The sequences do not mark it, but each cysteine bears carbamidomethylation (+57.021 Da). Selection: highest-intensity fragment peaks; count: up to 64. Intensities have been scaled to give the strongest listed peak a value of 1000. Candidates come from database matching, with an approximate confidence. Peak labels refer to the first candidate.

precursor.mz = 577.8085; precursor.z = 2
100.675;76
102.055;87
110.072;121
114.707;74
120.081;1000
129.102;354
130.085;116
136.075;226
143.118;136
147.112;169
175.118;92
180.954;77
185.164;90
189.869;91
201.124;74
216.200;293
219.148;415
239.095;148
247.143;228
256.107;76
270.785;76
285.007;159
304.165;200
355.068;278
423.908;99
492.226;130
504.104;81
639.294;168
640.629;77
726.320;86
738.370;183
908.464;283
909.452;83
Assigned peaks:
imm(F) 120.081
a2 219.148
y1-H2O 129.102
y8 908.464
b2 247.143
b3 304.165
y6 738.370
y1 147.112
y5 639.294
y4 492.226
y1-NH3 130.085
imm(E) 102.055
Best match: VFGIVFSEEK
P(correct): 0.99
Modifications: none
Elemental formula: C55H83N11O16
Mass error: +0.5 ppm
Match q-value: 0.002
Protein's organism: Anncaliia algerae
Precursor neutral mass: 1153.602 Da
Stretches of unproven order: V1-F2, S7-E9

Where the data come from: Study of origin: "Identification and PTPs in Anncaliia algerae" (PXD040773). Origin (species): Anncaliia algerae. The study sought new polar tube proteins of the microsporidian Anncaliia algerae. Polar tubes were purified from germinated spores, and their proteins were extracted in three ways (total extract, SDS extract, and sequential SDS then DTT extract) and identified by LC-MS/MS. Sample details: material: purified polar tubes from germinated spores; extract: total extract: 2.5% SDS with 100 mM DTT. Protease for the digest: trypsin. Instrument = Q Exactive HF; fragmentation = HCD.